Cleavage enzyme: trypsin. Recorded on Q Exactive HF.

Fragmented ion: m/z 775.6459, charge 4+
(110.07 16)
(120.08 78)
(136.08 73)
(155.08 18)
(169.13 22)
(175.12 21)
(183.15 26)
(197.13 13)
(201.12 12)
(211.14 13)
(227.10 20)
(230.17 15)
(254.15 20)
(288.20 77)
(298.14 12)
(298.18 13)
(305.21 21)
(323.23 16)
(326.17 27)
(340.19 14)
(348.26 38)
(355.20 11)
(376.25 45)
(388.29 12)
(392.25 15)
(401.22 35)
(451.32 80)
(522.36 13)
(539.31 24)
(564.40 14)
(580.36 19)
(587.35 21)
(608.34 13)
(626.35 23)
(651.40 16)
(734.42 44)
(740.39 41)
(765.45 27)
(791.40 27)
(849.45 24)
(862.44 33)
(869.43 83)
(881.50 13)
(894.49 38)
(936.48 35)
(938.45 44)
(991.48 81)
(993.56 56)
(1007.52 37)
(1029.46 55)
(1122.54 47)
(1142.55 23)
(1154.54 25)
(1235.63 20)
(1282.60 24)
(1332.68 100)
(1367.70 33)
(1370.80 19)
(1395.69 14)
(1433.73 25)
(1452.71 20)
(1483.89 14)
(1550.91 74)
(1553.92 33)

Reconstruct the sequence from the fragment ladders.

The neutral mass of the precursor (m/z 775.6459, 4+) is 3098.554 Da.

Take water plus a proton (19.018) as the start and read the y series from the C-terminus:
y1 175.12: +156.10 = R
y2 288.20: +113.08 = L/I
y 587.35: +299.15 = a gap that could be L/I + W
y 734.42: +147.07 = F
y 849.45: +115.03 = D
y 936.48: +87.03 = S
y 1007.52: +71.04 = A
y 1122.54: +115.02 = D
y 1235.63: +113.09 = L/I
y 1332.68: +97.05 = P
y 1433.73: +101.05 = T
From the last y ion to the whole peptide (MH+): 1665.83 = residues left unassigned

b fragments, read from the N-terminus, starting with one proton (1.007):
b1 392.25: +391.24 = S with the terminal +304.21
b2 539.31: +147.06 = F
b3 626.35: +87.04 = S
b4 740.39: +114.04 = N
b5 869.43: +129.04 = E
b6 1029.46: +160.03 = C(+57.02)
b7 1142.55: +113.09 = L/I

From b 1142.55, y 1433.73 and the neutral mass: 524.29 = residues left unassigned

The steps fix (+304.21)-SFSNEC(+57.02)L[524.29]TPLDASDF[299.15]LR, where a mass stands for residues that they leave open. Read L as L or I.

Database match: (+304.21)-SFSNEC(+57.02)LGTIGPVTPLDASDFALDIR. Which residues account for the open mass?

524.29 Da is GTIGPV, whose residues add up to 524.296.
299.15 Da is ALD, whose residues add up to 299.148.
Total: 3098.556 Da calculated, 3098.554 Da from the precursor.

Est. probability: 99%
Peak assignments:
* 120.08 = immonium F
* 155.08 = int(GP)
* 169.13 = int(PV-CO)
* 175.12 = y1
* 183.15 = int(PL-CO)
* 197.13 = int(PV)
* 201.12 = int(VT)
* 211.14 = int(PL)
* 254.15 = int(GPV)
* 288.20 = y2
* 298.18 = int(PVT)
* 305.21 = whole tag
* 326.17 = int(PLD)
* 355.20 = int(GPVT)
* 392.25 = b1
* 539.31 = b2
* 587.35 = y5
* 608.34 = b3-H2O
* 626.35 = b3
* 734.42 = y6
* 740.39 = b4
* 849.45 = y7
* 869.43 = b5
* 936.48 = y8
* 1007.52 = y9
* 1029.46 = b6
* 1122.54 = y10
* 1142.55 = b7
* 1235.63 = y11
* 1282.60 = b9-H2O
* 1332.68 = y12
* 1395.69 = b10-H2O
* 1433.73 = y13
* 1452.71 = b11-H2O